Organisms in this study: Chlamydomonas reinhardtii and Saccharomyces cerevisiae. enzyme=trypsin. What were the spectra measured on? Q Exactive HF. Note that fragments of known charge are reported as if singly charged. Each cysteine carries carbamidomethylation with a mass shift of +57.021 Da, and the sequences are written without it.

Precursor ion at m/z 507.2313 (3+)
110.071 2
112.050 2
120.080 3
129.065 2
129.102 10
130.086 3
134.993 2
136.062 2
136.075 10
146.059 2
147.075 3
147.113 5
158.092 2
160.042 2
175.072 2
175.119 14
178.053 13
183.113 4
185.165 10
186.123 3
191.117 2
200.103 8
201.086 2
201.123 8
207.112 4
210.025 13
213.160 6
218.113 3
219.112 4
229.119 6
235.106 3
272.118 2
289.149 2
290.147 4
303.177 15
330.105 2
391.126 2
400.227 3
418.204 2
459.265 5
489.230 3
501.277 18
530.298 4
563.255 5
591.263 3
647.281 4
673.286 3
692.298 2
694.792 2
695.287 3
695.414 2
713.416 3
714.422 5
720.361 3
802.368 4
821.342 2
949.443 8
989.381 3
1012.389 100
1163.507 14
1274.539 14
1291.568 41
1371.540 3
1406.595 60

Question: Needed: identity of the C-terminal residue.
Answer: R = arginine.

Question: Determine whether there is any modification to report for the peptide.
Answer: No modifications to list.

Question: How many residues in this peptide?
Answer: 12 residues in total.

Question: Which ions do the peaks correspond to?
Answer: {"y1": 175.119, "y2": 303.177, "y4": 563.255, "y5": 692.298, "y6": 821.342, "y7^2": 489.230, "y9": 1163.507, "y10": 1291.568, "y11": 1406.595, "b2": 229.119, "b11^2": 673.286, "y1-NH3": 158.092, "y10-NH3": 1274.539, "y11-H2O^2": 694.792, "y11-NH3^2": 695.287, "a2": 201.123}

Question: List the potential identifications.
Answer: IDQGEREEMEQR
Est. probability: 99%

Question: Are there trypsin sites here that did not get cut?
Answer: Uncut after R6; total 1.